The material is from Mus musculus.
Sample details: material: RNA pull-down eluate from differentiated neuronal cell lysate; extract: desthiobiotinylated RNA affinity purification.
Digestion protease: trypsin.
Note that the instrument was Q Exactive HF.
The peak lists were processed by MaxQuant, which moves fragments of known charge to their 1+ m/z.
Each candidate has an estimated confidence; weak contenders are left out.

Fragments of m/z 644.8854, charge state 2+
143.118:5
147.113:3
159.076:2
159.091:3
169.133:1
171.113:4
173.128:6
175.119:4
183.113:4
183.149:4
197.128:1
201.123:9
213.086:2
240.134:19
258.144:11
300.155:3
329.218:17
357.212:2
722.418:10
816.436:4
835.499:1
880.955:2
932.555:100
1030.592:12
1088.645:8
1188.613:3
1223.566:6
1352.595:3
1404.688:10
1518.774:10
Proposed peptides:
1. VTGVPLGYLLTR | 0.99
PTMs: none | Calculated mass: 1287.7551 Da | Precursor error: +0.9 ppm | Protein match: DNA polymerase delta catalytic subunit (Pold1, P52431) | Position in protein: 536-547 | Observed mass: 1287.756 Da | Stretches of unproven order: V1-T2, G7-T11
Ion assignments:
143.118,int. LG-CO
159.076,int. TG
169.133,int. VP-CO
171.113,int. LG
173.128,a2
175.119,y1
183.113,b2-H2O
197.128,int. VP
201.123,b2
240.134,b3-H2O
258.144,b3
329.218,a4
357.212,b4
722.418,y6
835.499,y7
932.555,y8
1088.645,y10